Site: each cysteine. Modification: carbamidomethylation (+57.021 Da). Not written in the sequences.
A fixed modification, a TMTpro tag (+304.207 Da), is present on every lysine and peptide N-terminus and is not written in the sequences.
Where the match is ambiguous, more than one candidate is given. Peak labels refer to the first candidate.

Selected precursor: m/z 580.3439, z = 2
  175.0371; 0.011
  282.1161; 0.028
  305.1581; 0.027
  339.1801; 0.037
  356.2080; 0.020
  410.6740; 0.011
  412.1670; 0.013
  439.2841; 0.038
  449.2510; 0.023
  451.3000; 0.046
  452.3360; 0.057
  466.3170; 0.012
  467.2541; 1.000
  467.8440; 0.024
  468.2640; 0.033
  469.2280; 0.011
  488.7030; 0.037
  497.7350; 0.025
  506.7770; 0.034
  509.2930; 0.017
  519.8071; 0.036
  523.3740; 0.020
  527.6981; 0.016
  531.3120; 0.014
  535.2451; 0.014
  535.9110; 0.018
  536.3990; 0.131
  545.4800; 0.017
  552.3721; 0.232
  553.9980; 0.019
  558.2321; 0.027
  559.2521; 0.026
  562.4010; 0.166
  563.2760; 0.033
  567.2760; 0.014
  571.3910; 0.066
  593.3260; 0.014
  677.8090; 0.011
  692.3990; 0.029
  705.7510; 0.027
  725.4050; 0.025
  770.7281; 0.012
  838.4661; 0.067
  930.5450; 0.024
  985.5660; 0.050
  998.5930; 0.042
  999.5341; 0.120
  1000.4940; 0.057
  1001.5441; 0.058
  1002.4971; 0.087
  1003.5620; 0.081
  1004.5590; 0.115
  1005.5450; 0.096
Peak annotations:
- 305.1581: y2-NH3
- 468.2640: b1
- 593.3260: y5
- 692.3990: y6
- 725.4050: b4
- 838.4661: b5
- 985.5660: b6
Leading candidate: YVGTIFR (good)
Modified residues: only the fixed ones
Formula: C49[13C]7H87N11[15N]2O13
Error: +0.9 ppm
Bonds covered: 5 of 6
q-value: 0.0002
Neutral mass: 1158.673 Da

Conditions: The biological source of the sample is Streptomyces formicae. Sample details: material: whole-cell biomass; medium: SFM agar; time: 5 days growth. The proteins were cleaved with trypsin. Spectra were recorded on Orbitrap Eclipse using CID fragmentation.